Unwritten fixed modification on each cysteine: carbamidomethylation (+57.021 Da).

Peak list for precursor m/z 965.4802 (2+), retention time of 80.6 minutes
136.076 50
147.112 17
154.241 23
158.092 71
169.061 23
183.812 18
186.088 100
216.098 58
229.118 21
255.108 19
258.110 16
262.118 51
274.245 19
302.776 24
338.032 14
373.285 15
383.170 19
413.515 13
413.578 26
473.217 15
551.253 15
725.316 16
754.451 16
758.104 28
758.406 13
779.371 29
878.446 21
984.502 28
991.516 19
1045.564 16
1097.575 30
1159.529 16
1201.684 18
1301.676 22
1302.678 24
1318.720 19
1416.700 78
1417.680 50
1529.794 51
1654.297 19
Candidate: NASQIDGFLDDYAFLIK
Confidence: 0.99
Competing matches: none in contention
Modifications: none
Chemical formula: C89H132N20O28
Monoisotopic mass: 1928.9520 Da
Bonds covered: 9 of 16
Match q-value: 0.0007
Precursor neutral mass: 1928.946 Da
Residues the ladder does not order: N1-A2, S3-Q4, G7-F8, Y12-F14
Annotation:
136.076 50 imm. Y
147.112 17 y1
154.241 23 n/a
158.092 71 a2
169.061 23 b2-NH3
183.812 18 n/a
186.088 100 b2
216.098 58 int SQ
229.118 21 int ID
255.108 19 b3-H2O
258.110 16 n/a
262.118 51 n/a
274.245 19 n/a
302.776 24 n/a
338.032 14 n/a
373.285 15 y3
383.170 19 b4-H2O
413.515 13 n/a
413.578 26 n/a
473.217 15 n/a
551.253 15 n/a
725.316 16 n/a
754.451 16 y6
758.104 28 n/a
758.406 13 n/a
779.371 29 n/a
878.446 21 n/a
984.502 28 y8
991.516 19 n/a
1045.564 16 n/a
1097.575 30 y9
1159.529 16 n/a
1201.684 18 n/a
1301.676 22 y11
1302.678 24 y11 iso1
1318.720 19 n/a
1416.700 78 y12
1417.680 50 n/a
1529.794 51 y13
1654.297 19 n/a

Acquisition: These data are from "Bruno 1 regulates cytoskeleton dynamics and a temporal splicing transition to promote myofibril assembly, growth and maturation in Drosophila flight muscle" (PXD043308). This one is from Drosophila melanogaster. Cleaved with trypsin. Fragment spectra were generated by HCD and measured on Q Exactive HF.